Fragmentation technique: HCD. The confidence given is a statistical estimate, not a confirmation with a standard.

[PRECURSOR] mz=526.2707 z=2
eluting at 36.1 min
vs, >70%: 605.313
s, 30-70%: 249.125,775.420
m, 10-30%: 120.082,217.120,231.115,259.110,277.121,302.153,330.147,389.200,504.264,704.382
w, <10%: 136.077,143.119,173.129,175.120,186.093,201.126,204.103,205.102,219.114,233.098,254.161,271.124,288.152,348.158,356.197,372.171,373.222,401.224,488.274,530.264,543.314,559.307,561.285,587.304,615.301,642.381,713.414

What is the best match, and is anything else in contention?
* EFAVTMRPT	99%

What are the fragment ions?
605.313  y_5
249.125  a_2
775.420  y_7
704.382  y_6
504.264  y_4
389.200  int(TMR)
120.082  immonium F
330.147  b_3-H2O
217.120  y_2
277.121  b_2
259.110  b_2-H2O
373.222  y_3
348.158  b_3
288.152  int(MR)
356.197  y_3-NH3
530.264  b_5-H2O
201.126  int(VT)
205.102  int(TM-CO)
254.161  int(RP)
173.129  int(VT-CO)
587.304  y_5-H2O
219.114  int(FA)
233.098  int(TM)

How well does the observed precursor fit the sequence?
Calculated m/z: 526.2657; error: +9.5 ppm.

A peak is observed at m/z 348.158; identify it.
At m/z 348.158 the ion is b_3, which denotes the first 3 residues (EFA), charge 1+.

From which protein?
Docking protein 2 (DOK2, O60496), residues 150 to 158.

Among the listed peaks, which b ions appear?
b2 and b3.